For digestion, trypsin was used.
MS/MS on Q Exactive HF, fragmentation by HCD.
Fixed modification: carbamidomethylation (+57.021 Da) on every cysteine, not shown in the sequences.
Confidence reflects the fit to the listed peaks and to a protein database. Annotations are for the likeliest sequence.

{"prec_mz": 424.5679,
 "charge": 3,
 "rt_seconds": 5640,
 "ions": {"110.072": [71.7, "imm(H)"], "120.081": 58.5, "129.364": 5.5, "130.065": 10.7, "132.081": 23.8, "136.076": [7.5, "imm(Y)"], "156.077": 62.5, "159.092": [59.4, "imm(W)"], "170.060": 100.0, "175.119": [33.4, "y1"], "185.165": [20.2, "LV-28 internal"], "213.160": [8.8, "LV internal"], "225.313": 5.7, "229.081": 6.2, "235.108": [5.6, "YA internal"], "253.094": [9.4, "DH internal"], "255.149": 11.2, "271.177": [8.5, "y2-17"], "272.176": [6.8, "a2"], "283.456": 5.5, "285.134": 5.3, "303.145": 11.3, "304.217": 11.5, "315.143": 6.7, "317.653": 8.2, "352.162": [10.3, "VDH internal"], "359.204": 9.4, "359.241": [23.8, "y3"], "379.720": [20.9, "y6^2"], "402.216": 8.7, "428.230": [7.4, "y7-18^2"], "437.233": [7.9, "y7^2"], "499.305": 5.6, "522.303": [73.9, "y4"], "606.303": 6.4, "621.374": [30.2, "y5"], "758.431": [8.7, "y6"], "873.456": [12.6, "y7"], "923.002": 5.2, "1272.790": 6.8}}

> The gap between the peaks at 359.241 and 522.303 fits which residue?
The gap comes to 163.062. The residue that fits is tyrosine (Y), residue mass 163.063.

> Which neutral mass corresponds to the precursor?
Evaluating 3 × (m/z − 1.00728) gives 1270.682 Da.

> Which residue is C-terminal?
R (arginine).

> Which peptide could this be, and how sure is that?
WLVDHVYAIR
Chance of being right: 0.99